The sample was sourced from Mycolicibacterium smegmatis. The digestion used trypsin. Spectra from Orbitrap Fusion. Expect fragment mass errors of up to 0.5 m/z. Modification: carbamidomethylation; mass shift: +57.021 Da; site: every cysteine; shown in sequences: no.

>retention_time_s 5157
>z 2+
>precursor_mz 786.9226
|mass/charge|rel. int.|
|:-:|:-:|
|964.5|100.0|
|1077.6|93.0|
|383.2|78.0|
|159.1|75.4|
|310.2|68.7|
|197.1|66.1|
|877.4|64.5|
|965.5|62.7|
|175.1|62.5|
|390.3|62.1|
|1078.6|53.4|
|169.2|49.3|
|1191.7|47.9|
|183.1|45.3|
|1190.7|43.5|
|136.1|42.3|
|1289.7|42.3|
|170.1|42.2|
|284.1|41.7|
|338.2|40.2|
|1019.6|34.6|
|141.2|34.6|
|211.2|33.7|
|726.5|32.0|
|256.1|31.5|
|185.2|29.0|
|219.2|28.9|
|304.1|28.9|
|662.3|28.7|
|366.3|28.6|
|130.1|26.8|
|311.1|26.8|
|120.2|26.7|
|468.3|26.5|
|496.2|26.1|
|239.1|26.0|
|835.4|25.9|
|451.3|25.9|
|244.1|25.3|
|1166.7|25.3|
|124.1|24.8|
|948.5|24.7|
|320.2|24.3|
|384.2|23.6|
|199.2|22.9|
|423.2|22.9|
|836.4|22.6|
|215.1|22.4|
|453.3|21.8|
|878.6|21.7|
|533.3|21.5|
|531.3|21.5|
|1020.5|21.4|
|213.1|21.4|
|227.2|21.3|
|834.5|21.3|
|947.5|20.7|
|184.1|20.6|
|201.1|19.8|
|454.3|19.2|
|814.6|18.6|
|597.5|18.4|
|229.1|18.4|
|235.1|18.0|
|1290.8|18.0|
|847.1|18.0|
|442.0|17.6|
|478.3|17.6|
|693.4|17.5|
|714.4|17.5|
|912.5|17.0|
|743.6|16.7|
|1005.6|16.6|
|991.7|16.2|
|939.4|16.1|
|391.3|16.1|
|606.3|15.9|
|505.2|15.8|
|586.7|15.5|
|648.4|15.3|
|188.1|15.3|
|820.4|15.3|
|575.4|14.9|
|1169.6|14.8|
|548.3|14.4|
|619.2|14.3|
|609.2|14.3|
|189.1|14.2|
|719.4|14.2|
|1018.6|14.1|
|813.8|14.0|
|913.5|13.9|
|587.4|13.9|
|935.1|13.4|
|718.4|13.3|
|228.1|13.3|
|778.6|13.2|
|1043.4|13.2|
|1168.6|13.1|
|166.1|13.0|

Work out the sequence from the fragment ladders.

Converting the precursor at m/z 786.9226 (2+) to neutral mass gives 1571.831 Da.

The y ions, taken from the C-terminus, build up from water plus a proton (19.018):
y1 175.1: +156.1 = R
y? 390.3: +215.2 = a gap that could be K/Q + S, or N + T
y? 505.2: +114.9 = D
y? 606.3: +101.1 = T
y? 719.4: +113.1 = L/I
y? 820.4: +101.0 = T
y? 877.4: +57.0 = G
y? 964.5: +87.1 = S
y? 1077.6: +113.1 = L/I
y? 1190.7: +113.1 = L/I
y? 1289.7: +99.0 = V
Whole peptide (MH+) minus the last y ion: 283.1 = a gap that could be P + W

Reading from the N-terminal end, the b series starts at a proton (1.007):
b2 284.1: +283.1 = a gap that could be P + W
b3 383.2: +99.1 = V
b4 496.2: +113.0 = L/I

Result: (283.1 Da)VLLSGTLTD(215.2 Da)R, incomplete where a mass is shown. I and L are not distinguished.

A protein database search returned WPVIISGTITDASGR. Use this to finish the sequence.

The gap of 283.1 is WP, calculated 283.132.
The gap of 215.2 is ASG, calculated 215.091.
Its calculated mass is 1571.831 Da, and the precursor gives 1571.831.

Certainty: very high, 99%
Peak assignments: 175.1: y1, 256.1: a2, 284.1: b2, 383.2: b3, 384.2: b3 M+1, 390.3: y4, 391.3: y4 M+1, 468.3: a4, 478.3: b4-H2O, 496.2: b4, 505.2: y5, 606.3: y6, 719.4: y7, 820.4: y8, 877.4: y9, 878.6: y9 M+1, 947.5: y10-NH3, 964.5: y10, 965.5: y10 M+1, 1077.6: y11, 1078.6: y11 M+1, 1190.7: y12, 1289.7: y13, 1290.8: y13 M+1